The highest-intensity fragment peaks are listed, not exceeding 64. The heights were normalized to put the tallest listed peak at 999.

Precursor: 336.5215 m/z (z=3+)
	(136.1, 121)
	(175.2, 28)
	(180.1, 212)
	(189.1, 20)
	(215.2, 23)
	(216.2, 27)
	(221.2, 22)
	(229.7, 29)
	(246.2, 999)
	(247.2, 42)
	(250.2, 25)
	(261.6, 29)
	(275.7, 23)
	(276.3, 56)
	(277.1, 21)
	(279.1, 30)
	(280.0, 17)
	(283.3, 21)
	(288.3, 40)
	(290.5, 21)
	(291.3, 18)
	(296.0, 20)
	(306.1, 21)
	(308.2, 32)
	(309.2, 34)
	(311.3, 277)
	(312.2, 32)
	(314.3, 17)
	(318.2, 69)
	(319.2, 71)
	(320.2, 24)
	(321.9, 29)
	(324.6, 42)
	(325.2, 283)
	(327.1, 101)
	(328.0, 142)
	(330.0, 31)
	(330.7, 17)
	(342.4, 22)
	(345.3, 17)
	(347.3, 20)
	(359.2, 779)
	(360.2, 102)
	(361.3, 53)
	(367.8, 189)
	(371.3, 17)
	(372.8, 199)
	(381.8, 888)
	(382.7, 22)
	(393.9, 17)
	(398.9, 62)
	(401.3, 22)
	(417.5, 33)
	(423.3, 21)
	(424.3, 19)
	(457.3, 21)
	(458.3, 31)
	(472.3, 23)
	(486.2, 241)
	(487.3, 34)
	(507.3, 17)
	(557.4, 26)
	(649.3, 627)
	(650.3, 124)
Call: KLEDYIAR 95%
Chemical formula: C45H74N12O14
Calculated mass: 1006.5447 Da
Mass error: -2.1 ppm
Intensity explained: 69%
Precursor neutral mass: 1006.543 Da
Order not fixed by the main ion series: K1-D4
Annotation: 136.1 -> immonium Y | 175.2 -> y1 | 180.1 -> y3++ | 246.2 -> y2 | 325.2 -> b5++ | 359.2 -> y3 | 360.2 -> y3 iso1 | 372.8 -> b6-H2O++ | 381.8 -> b6++ | 486.2 -> b4 | 487.3 -> b4 iso1 | 649.3 -> b5 | 650.3 -> b5 iso1

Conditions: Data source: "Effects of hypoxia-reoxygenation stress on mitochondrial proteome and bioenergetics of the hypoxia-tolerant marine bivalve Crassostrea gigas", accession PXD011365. The sample analysed here came from Magallana gigas. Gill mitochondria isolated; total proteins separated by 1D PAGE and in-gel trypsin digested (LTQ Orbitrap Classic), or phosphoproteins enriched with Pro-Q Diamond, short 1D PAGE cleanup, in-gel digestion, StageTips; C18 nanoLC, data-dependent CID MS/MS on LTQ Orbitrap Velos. Sample conditions: material: gill mitochondria; extract: phosphoprotein-enriched mitochondrial proteins. The proteins had been digested by trypsin. Expect fragment mass errors of up to 0.5 m/z.